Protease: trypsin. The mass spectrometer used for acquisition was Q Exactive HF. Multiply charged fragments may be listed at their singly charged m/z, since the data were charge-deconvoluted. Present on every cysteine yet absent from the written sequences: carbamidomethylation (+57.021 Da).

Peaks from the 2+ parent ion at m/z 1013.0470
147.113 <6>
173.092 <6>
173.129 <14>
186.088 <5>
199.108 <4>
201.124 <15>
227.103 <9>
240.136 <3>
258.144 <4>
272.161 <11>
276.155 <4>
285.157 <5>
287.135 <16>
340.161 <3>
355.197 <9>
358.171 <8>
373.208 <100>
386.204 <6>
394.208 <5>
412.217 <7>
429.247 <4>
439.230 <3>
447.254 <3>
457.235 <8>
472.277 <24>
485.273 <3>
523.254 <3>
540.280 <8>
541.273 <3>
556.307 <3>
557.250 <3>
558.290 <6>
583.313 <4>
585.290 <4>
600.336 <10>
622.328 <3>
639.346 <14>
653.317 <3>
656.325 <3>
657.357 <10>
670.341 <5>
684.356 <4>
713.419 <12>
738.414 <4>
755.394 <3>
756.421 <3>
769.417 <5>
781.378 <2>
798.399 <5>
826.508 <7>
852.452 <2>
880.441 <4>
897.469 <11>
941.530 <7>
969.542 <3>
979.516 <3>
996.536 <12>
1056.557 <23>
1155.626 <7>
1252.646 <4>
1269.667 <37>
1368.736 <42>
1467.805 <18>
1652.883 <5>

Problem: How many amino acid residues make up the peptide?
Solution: Residue count: 19.

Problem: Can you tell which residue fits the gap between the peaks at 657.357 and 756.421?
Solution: Observed difference: 99.064. Matching residue: valine (V). Residue mass: 99.068.

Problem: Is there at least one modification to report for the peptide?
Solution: The answer is no.

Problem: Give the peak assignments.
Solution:
b4: 373.208
y12: 1368.736
y11: 1269.667
y4: 472.277
y9: 1056.557
y13: 1467.805
internal-TGQ: 287.135
b2: 201.124
a2: 173.129
b7-H2O: 639.346
y6: 713.419
b3: 272.161
y5: 600.336
b7: 657.357
internal-PE: 227.103
b4-H2O: 355.197
internal-ATGQ: 358.171
b6-H2O: 540.280
y7: 826.508
y10: 1155.626
y8: 941.530
b5-H2O: 412.217
b6: 558.290
internal-AT: 173.092
internal-TGQV: 386.204
y1: 147.113
b16: 1652.883
internal-GQV: 285.157
internal-GQ: 186.088
y2: 276.155
internal-PE-CO: 199.108
y2-H2O: 258.144
y11-NH3: 1252.646
y5-NH3: 583.313
b8-H2O: 738.414
b10: 969.542
b8: 756.421
b9-H2O: 852.452

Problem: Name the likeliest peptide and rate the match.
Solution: SIATGQVVNVDDILQVPEK [99%]

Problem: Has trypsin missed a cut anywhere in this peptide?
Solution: Missed cleavages: none.

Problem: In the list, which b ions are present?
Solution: b2, b3, b4, b6, b7, b8, b10 and b16.

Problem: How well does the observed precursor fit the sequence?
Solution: Against the calculated m/z of 1013.0468, the error is +0.2 ppm.